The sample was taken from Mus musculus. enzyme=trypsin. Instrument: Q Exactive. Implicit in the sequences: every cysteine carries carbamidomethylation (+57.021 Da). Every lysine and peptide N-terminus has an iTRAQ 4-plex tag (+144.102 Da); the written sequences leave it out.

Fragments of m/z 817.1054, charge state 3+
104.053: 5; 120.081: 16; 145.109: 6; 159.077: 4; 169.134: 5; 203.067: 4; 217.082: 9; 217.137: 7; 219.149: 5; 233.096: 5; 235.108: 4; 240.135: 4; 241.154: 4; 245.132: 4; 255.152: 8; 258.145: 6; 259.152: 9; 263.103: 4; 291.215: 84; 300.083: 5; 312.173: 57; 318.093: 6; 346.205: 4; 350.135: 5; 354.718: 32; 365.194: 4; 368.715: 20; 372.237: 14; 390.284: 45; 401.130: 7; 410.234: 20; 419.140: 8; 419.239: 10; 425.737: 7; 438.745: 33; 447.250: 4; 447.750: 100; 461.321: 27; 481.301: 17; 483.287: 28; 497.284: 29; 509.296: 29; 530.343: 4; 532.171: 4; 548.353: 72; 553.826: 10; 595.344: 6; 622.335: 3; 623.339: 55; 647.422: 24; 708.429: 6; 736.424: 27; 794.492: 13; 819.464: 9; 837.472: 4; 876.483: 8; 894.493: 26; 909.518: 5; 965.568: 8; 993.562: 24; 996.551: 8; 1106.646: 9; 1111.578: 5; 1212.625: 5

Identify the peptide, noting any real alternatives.
NLHNITGVLMTDSDFVSAVK
Confidence: almost certain, 99%

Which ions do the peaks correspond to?
291.215 (y1) | 390.284 (y2) | 461.321 (y3) | 548.353 (y4) | 647.422 (y5) | 794.492 (y6) | 909.518 (y7) | 996.551 (y8) | 1111.578 (y9) | 1212.625 (y10) | 259.152 (b1) | 372.237 (b2) | 509.296 (b3) | 255.152 (b3++) | 623.339 (b4) | 312.173 (b4++) | 736.424 (b5) | 368.715 (b5++) | 837.472 (b6) | 419.239 (b6++) | 894.493 (b7) | 447.750 (b7++) | 993.562 (b8) | 497.284 (b8++) | 1106.646 (b9) | 553.826 (b9++) | 530.343 (y4-H2O) | 819.464 (b6-H2O) | 410.234 (b6-H2O++) | 876.483 (b7-H2O) | 438.745 (b7-H2O++) | 481.301 (a3) | 595.344 (a4) | 708.429 (a5) | 965.568 (a8) | 159.077 (int(TG)) | 203.067 (int(DS)) | 217.082 (int(TD)) | 217.137 (int(LM-CO)) | 233.096 (int(MT)) | 235.108 (int(DF-CO)) | 240.135 (int(TGV-H2O)) | 245.132 (int(LM)) | 258.145 (int(TGV)) | 263.103 (int(DF)) | 300.083 (int(DSD-H2O)) | 318.093 (int(DSD)) | 350.135 (int(SDF)) | 365.194 (int(LHN)) | 419.140 (int(TDSD)) | 104.053 (imm M) | 120.081 (imm F) | 145.109 (intact tag)

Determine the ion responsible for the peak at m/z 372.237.
m/z: 372.237 | Ion: b2 | Description: the first 2 residues (NL), charge 1+

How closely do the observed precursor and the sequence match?
The error is +0.7 ppm relative to the theoretical m/z of 817.1048.

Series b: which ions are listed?
b1, b2, b3, b4, b5, b6, b7, b8 and b9.